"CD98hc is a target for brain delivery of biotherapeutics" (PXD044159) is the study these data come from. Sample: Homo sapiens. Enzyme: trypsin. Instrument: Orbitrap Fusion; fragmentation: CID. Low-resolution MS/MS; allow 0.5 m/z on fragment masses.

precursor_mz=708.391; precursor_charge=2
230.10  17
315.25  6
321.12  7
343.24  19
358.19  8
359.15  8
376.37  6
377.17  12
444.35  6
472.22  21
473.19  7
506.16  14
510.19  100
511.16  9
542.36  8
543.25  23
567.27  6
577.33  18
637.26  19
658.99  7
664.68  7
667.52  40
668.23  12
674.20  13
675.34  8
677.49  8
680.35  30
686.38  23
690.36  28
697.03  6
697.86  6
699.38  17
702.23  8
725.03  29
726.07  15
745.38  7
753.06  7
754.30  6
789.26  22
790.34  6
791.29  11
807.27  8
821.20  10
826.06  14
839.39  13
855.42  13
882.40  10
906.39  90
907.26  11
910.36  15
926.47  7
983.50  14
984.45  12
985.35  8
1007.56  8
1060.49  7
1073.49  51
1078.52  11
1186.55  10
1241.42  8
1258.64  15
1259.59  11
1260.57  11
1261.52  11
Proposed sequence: (+229.16)-IYAITDTAYR
Probability correct: 0.99
Source protein: Myosin-9 (MYH9, P35579) | Position in protein: 150-159 | Precursor neutral mass: 1414.767 Da | Termini: one end was not made by the enzyme | Residues the ladder does not order: Y9-R10
Peak assignments:
- 510.19: y4+
- 839.39: y7+
- 910.36: y8+
- 1073.49: y9+
- 343.24: b1+
- 506.16: b2+
- 577.33: b3+
- 690.36: b4+
- 791.29: b5+
- 906.39: b6+
- 1007.56: b7+
- 1078.52: b8+
- 321.12: y2-NH3+
- 1060.49: b8-H2O+
- 315.25: a1+
- 699.38: prec-H2O++
- 511.16: y4+ isotope
- 907.26: b6+ isotope